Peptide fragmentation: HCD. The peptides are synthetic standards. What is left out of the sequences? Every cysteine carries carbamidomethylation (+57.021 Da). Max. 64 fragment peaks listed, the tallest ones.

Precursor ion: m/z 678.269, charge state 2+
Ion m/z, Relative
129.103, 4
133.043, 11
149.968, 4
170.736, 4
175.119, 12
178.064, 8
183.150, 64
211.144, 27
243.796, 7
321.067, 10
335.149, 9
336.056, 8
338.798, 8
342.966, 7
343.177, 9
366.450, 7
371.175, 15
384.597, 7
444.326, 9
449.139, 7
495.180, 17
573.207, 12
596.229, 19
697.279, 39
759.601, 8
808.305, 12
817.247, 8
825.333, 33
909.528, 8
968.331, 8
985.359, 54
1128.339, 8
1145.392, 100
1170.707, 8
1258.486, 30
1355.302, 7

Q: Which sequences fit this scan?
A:
1) PLCCQTTCCR [near certain, 99%]

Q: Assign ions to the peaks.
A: {"y1": 175.12, "y2": 335.15, "y3": 495.18, "y4": 596.23, "y5": 697.28, "y6": 825.33, "y7": 985.36, "y8": 1145.39, "y8++": 573.21, "y9": 1258.49, "b2": 211.14, "b3": 371.18, "y6-NH3": 808.31, "y7-NH3": 968.33, "a2": 183.15, "a3": 343.18, "CC internal": 321.07, "immonium C(cam)": 133.04}

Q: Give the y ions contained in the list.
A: y1, y2, y3, y4, y5, y6, y7, y8 and y9.

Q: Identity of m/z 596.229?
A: Peak at m/z 596.229, assigned y4: the last 4 residues (TCCR), charge 1+.